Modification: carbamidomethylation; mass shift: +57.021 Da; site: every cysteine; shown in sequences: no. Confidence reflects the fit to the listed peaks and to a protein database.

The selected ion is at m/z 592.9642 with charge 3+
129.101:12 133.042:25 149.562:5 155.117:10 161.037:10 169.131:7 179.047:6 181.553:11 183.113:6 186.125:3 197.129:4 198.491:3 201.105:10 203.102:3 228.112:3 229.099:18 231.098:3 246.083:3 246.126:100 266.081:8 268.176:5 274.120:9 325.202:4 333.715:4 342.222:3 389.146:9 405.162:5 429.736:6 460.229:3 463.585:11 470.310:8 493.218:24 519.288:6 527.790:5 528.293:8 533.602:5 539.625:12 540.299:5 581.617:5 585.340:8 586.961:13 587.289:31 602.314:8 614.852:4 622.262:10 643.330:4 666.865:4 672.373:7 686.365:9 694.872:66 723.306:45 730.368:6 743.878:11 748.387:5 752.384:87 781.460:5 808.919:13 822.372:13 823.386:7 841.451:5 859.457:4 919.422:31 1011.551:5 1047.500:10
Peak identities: {"y1+": 179.047, "y2+": 266.081, "y4+": 493.218, "y5+": 622.262, "y6+": 723.306, "y7+": 822.372, "y8+": 919.422, "y9+": 1047.500, "y10++": 602.314, "y12++": 694.872, "y12+++": 463.585, "y13++": 752.384, "y14++": 808.919, "b2+": 274.120, "b3+": 389.146, "b6+": 730.368, "b7++": 429.736, "b9++": 527.790, "y1-H2O+": 161.037, "y3-NH3+": 405.162, "y12-NH3++": 686.365, "y13-NH3++": 743.878, "b9-NH3++": 519.288, "a1+": 133.042, "a2+": 246.126, "prec-H2O+++": 586.961, "prec-NH3+++": 587.289, "internal-PV-CO": 169.131, "internal-PV": 197.129, "internal-TE-CO": 203.102, "internal-TE": 231.098, "internal-GKR": 342.222}
Top hit: CLDGKRKPVTEARSC [0.99]
Calculated mass: 1775.8771 Da; Precursor mass error: -3.5 ppm; Bonds covered: 12 of 14; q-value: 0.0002; Source protein: Lactotransferrin (LTF, P02788); Position in protein: 594-608; Organism: Homo sapiens; Order taken from the database: G4-K5, A12-R13

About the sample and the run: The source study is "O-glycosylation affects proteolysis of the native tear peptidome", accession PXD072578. Sample origin: Homo sapiens. Conditions of this sample: material: tear fluid; extract: endogenous peptides (10 kDa filtrate). No protease was used to prepare these peptides. MS instrument: Orbitrap Eclipse | fragmentation: HCD.